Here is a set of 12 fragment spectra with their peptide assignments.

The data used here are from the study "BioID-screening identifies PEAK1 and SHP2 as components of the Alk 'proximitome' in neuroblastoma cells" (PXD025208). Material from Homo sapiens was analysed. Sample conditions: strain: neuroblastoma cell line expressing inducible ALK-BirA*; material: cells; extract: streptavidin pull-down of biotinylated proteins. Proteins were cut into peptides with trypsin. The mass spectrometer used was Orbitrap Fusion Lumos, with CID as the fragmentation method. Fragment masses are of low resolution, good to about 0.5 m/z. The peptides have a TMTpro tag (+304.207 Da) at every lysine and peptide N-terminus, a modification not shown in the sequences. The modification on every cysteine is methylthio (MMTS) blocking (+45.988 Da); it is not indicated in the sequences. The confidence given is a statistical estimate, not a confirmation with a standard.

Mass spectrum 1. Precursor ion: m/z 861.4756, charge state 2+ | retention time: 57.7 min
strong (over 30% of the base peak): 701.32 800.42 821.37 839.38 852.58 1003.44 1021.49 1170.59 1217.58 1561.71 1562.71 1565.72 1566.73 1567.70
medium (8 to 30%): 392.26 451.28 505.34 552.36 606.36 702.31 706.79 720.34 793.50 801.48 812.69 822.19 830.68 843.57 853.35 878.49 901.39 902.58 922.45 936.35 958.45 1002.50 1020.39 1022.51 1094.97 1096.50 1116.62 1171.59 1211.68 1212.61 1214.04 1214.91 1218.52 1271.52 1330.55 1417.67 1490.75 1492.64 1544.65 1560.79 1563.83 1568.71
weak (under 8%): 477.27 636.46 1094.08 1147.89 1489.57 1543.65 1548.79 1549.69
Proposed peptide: SITNTTVCTK (prob. 99%)
Peaks accounted for: 451.28 -> y(1); 552.36 -> y(2); 701.32 -> y(3); 800.42 -> y(4); 901.39 -> y(5); 1002.50 -> y(6); 1116.62 -> y(7); 1217.58 -> y(8); 1330.55 -> y(9); 392.26 -> b(1); 505.34 -> b(2); 606.36 -> b(3); 720.34 -> b(4); 821.37 -> b(5); 922.45 -> b(6); 1021.49 -> b(7); 1170.59 -> b(8); 1271.52 -> b(9); 1003.44 -> b(7)-H2O; 477.27 -> a(2); 852.58 -> p-H2O++; 801.48 -> y(4) 13C; 822.19 -> b(5) 13C; 902.58 -> y(5) 13C; 1022.51 -> b(7) 13C; 1171.59 -> b(8) 13C; 1218.52 -> y(8) 13C

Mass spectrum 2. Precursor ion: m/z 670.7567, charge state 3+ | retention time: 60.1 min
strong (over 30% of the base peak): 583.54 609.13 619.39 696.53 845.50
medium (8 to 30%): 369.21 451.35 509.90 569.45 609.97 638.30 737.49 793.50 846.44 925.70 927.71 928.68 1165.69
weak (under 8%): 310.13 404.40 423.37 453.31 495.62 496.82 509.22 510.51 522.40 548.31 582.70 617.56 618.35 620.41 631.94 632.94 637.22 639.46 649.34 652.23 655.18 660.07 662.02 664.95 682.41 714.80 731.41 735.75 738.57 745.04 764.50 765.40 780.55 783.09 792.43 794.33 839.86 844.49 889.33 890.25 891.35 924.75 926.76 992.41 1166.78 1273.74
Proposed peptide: KPALFPEPAK (prob. 99%)
Peaks accounted for: 451.35 -> y(1); 522.40 -> y(2); 619.39 -> y(3); 845.50 -> y(5); 423.37 -> y(5)++; 496.82 -> y(6)++; 1273.74 -> y(9); 737.49 -> b(1); 369.21 -> b(1)++; 453.31 -> b(3)++; 509.90 -> b(4)++; 1165.69 -> b(5); 583.54 -> b(5)++; 631.94 -> b(6)++; 696.53 -> b(7)++; 745.04 -> b(8)++; 780.55 -> b(9)++; 731.41 -> y(4)-NH3; 620.41 -> y(3) 13C; 738.57 -> b(1) 13C; 846.44 -> y(5) 13C; 1166.78 -> b(5) 13C

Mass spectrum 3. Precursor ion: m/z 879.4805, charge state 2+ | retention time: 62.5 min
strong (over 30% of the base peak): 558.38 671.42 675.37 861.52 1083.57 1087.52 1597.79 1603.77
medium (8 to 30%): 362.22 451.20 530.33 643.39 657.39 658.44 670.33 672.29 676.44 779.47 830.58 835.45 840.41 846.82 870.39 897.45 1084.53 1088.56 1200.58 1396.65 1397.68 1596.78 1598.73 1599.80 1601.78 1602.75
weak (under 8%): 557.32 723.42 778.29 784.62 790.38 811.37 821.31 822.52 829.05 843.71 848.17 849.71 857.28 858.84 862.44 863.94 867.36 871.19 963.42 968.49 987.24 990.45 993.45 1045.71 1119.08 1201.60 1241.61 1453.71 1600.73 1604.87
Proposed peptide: GPVLPEADQQMLR (prob. 99%)
Peaks accounted for: 675.37 -> y(5); 790.38 -> y(6); 861.52 -> y(7); 990.45 -> y(8); 1087.52 -> y(9); 1200.58 -> y(10); 1396.65 -> y(12); 362.22 -> b(1); 558.38 -> b(3); 671.42 -> b(4); 897.45 -> b(6); 968.49 -> b(7); 1083.57 -> b(8); 657.39 -> y(5)-H2O; 1453.71 -> b(11)-NH3; 530.33 -> a(3); 643.39 -> a(4); 870.39 -> p-H2O++; 672.29 -> b(4) 13C; 676.44 -> y(5) 13C; 862.44 -> y(7) 13C; 1084.53 -> b(8) 13C; 1088.56 -> y(9) 13C; 1201.60 -> y(10) 13C; 1397.68 -> y(12) 13C

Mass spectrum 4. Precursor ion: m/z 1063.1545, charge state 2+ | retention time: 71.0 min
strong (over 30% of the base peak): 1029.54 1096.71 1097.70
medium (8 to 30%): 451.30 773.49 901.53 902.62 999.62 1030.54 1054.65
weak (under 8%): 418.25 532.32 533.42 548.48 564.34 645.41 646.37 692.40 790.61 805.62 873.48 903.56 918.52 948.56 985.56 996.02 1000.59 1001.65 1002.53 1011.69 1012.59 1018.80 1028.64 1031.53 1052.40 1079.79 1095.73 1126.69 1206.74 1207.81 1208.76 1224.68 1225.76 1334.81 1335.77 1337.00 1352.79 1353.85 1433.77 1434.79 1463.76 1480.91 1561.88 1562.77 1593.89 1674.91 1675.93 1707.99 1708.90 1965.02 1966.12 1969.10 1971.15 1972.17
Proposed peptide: INLQQQPPPLQIK (prob. 99%)
Peaks accounted for: 451.30 -> y(1); 564.34 -> y(2); 692.40 -> y(3); 805.62 -> y(4); 902.62 -> y(5); 999.62 -> y(6); 1096.71 -> y(7); 1224.68 -> y(8); 1352.79 -> y(9); 1480.91 -> y(10); 1707.99 -> y(12); 418.25 -> b(1); 532.32 -> b(2); 645.41 -> b(3); 773.49 -> b(4); 901.53 -> b(5); 1029.54 -> b(6); 1126.69 -> b(7); 1433.77 -> b(10); 1561.88 -> b(11); 1674.91 -> b(12); 1207.81 -> y(8)-NH3; 1335.77 -> y(9)-NH3; 1012.59 -> b(6)-NH3; 1001.65 -> a(6); 646.37 -> b(3) 13C; 903.56 -> y(5) 13C; 1000.59 -> y(6) 13C; 1030.54 -> b(6) 13C; 1097.70 -> y(7) 13C; 1208.76 -> y(8)-NH3 13C; 1225.76 -> y(8) 13C; 1353.85 -> y(9) 13C; 1434.79 -> b(10) 13C; 1562.77 -> b(11) 13C; 1675.93 -> b(12) 13C; 1708.90 -> y(12) 13C

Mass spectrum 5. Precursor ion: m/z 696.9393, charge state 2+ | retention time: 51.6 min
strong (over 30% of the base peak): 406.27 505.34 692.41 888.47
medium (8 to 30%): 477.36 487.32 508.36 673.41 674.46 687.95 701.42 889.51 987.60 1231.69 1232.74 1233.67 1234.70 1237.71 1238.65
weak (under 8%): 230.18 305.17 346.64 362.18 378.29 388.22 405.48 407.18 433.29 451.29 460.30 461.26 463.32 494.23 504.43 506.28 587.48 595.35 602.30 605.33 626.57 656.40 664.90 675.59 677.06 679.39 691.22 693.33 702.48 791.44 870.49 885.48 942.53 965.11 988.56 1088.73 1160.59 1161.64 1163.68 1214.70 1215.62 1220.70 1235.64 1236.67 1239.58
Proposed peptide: TVPVPSGK (prob. 99%)
Peaks accounted for: 451.29 -> y(1); 508.36 -> y(2); 595.35 -> y(3); 692.41 -> y(4); 791.44 -> y(5); 888.47 -> y(6); 987.60 -> y(7); 406.27 -> b(1); 505.34 -> b(2); 602.30 -> b(3); 701.42 -> b(4); 885.48 -> b(6); 942.53 -> b(7); 487.32 -> b(2)-H2O; 477.36 -> a(2); 673.41 -> a(4); 687.95 -> p-H2O++; 407.18 -> b(1) 13C; 506.28 -> b(2) 13C; 693.33 -> y(4) 13C; 702.48 -> b(4) 13C; 889.51 -> y(6) 13C; 988.56 -> y(7) 13C

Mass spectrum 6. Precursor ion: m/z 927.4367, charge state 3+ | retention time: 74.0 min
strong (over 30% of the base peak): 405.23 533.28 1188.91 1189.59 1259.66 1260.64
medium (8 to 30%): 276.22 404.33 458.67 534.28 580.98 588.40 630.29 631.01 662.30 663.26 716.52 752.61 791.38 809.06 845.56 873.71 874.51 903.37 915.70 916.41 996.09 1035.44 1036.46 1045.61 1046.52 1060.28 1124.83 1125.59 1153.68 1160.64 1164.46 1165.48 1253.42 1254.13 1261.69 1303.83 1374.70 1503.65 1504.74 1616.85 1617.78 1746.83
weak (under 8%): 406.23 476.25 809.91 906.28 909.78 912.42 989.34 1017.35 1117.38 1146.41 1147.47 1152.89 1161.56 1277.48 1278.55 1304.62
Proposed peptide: VAIQEAEDVDELEDEEEGAETR (prob. 99%)
Peaks accounted for: 276.22 -> y(2); 405.23 -> y(3); 476.25 -> y(4); 533.28 -> y(5); 662.30 -> y(6); 791.38 -> y(7); 1035.44 -> y(9); 1164.46 -> y(10); 1277.48 -> y(11); 1153.68 -> y(20)++; 404.33 -> b(1); 588.40 -> b(3); 716.52 -> b(4); 845.56 -> b(5); 916.41 -> b(6); 1045.61 -> b(7); 1160.64 -> b(8); 580.98 -> b(8)++; 1259.66 -> b(9); 1374.70 -> b(10); 1616.85 -> b(12); 809.06 -> b(12)++; 873.71 -> b(13)++; 1060.28 -> b(16)++; 1124.83 -> b(17)++; 1152.89 -> b(18)++; 1253.42 -> b(20)++; 1303.83 -> b(21)++; 903.37 -> y(8)-NH3; 1017.35 -> y(9)-H2O; 1146.41 -> y(10)-H2O; 630.29 -> y(11)-H2O++ or b(9)++; 752.61 -> b(11)++ or y(13)-H2O++; 1188.91 -> y(21)++ or b(19)++; 1503.65 -> y(13)-H2O or b(11); 406.23 -> y(3) 13C; 534.28 -> y(5) 13C; 663.26 -> y(6) 13C; 1036.46 -> y(9) 13C; 1161.56 -> b(8) 13C; 1165.48 -> y(10) 13C; 1260.64 -> b(9) 13C; 1617.78 -> b(12) 13C

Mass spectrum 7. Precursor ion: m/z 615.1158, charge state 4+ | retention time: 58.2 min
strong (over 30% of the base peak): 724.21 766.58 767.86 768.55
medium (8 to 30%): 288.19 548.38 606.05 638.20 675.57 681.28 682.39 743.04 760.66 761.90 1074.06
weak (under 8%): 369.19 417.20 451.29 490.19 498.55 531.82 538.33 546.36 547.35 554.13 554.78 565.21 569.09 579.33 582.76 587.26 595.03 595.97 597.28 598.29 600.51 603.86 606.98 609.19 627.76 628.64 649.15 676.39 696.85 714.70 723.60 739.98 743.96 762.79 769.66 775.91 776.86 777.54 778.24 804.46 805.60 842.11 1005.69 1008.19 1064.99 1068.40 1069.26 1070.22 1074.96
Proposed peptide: KLEELEKEEELR (prob. 99%)
Peaks accounted for: 288.19 -> y(2); 417.20 -> y(3); 546.36 -> y(4); 739.98 -> y(9)++; 804.46 -> y(10)++; 638.20 -> b(8)+++; 681.28 -> b(9)+++; 724.21 -> b(10)+++; 761.90 -> b(11)+++; 675.57 -> y(8)++ or y(5)

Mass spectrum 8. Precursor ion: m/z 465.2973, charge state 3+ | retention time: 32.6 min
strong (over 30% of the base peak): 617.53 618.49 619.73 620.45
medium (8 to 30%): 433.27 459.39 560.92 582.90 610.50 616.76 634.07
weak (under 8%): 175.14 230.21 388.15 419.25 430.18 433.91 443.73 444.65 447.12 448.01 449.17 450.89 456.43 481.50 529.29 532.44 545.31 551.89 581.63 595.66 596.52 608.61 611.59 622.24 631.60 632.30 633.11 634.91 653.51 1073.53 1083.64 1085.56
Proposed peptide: QKPTGVR (prob. 90%)
Peaks accounted for: 175.14 -> y(1); 529.29 -> y(5); 481.50 -> y(6)++; 433.27 -> b(1); 532.44 -> b(4)++; 560.92 -> b(5)++; 610.50 -> b(6)++; 459.39 -> p-H2O+++

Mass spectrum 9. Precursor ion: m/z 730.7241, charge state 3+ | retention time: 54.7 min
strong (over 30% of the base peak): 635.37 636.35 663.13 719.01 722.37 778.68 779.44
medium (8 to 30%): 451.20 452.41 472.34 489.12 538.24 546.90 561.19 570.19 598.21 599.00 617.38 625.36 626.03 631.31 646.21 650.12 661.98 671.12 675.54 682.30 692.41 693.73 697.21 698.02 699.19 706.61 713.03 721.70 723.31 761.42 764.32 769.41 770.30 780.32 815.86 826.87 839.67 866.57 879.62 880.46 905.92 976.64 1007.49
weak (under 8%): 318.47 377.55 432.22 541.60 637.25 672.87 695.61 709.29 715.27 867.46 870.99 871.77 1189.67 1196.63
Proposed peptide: ASVLDTSMSAGSGSPSK (prob. 99%)
Peaks accounted for: 451.20 -> y(1); 538.24 -> y(2); 635.37 -> y(3); 318.47 -> y(3)++; 722.37 -> y(4); 779.44 -> y(5); 866.57 -> y(6); 541.60 -> y(9)++; 675.54 -> b(4); 1196.63 -> b(9); 599.00 -> b(9)++; 663.13 -> b(11)++; 706.61 -> b(12)++; 778.68 -> b(14)++; 826.87 -> b(15)++; 617.38 -> y(3)-H2O; 761.42 -> y(5)-H2O; 625.36 -> b(10)-H2O++; 769.41 -> b(14)-H2O++; 636.35 -> y(3) 13C; 723.31 -> y(4) 13C; 780.32 -> y(5) 13C

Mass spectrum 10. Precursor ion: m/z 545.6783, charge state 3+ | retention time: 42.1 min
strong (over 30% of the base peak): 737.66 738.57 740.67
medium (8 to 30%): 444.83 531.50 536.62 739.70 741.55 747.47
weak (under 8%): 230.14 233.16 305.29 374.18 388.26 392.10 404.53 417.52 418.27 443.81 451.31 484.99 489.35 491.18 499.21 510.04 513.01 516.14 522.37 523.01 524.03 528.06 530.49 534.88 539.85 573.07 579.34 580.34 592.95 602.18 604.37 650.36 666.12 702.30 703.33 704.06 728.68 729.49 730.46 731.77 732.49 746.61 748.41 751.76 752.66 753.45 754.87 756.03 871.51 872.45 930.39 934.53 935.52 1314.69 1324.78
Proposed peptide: SVLQRPAGAK (prob. 90%)
Peaks accounted for: 451.31 -> y(1); 579.34 -> y(3); 747.47 -> y(5); 374.18 -> y(5)++; 573.07 -> y(8)++; 491.18 -> b(2); 604.37 -> b(3); 732.49 -> b(4); 444.83 -> b(5)++; 592.95 -> b(9)++; 871.51 -> b(5)-NH3; 580.34 -> y(3) 13C; 748.41 -> y(5) 13C; 872.45 -> b(5)-NH3 13C

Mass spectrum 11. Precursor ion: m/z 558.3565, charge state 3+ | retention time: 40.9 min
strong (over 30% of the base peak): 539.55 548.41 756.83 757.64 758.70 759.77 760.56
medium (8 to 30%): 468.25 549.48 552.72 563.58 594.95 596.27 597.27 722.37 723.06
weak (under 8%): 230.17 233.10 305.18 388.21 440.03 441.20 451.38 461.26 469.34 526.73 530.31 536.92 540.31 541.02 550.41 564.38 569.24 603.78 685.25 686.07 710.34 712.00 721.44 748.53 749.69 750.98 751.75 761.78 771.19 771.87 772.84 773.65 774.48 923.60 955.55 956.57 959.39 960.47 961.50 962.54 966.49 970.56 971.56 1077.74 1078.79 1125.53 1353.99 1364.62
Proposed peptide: FSGPKPK (prob. 85%)
Peaks accounted for: 451.38 -> y(1); 548.41 -> y(2); 1077.74 -> y(4); 539.55 -> y(4)++; 596.27 -> b(3); 1125.53 -> b(5); 563.58 -> b(5)++; 552.72 -> p-H2O+++; 1078.79 -> y(4) 13C

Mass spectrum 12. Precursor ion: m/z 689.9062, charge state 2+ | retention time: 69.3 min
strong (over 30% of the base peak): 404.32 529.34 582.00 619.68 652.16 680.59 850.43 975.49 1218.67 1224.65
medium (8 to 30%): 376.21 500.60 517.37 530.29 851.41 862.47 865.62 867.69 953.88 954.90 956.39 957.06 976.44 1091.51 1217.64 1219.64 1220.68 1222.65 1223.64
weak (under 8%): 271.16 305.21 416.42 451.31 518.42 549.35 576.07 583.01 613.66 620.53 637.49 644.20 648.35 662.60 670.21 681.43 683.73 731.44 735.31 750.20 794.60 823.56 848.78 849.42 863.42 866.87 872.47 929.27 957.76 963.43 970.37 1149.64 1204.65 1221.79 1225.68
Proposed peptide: VIMSDLQIR (prob. 99%)
Peaks accounted for: 529.34 -> y(4); 731.44 -> y(6); 862.47 -> y(7); 975.49 -> y(8); 404.32 -> b(1); 517.37 -> b(2); 648.35 -> b(3); 735.31 -> b(4); 850.43 -> b(5); 963.43 -> b(6); 1091.51 -> b(7); 1204.65 -> b(8); 271.16 -> y(2)-NH3; 376.21 -> a(1); 680.59 -> p-H2O++; 518.42 -> b(2) 13C; 530.29 -> y(4) 13C; 851.41 -> b(5) 13C; 863.42 -> y(7) 13C; 976.44 -> y(8) 13C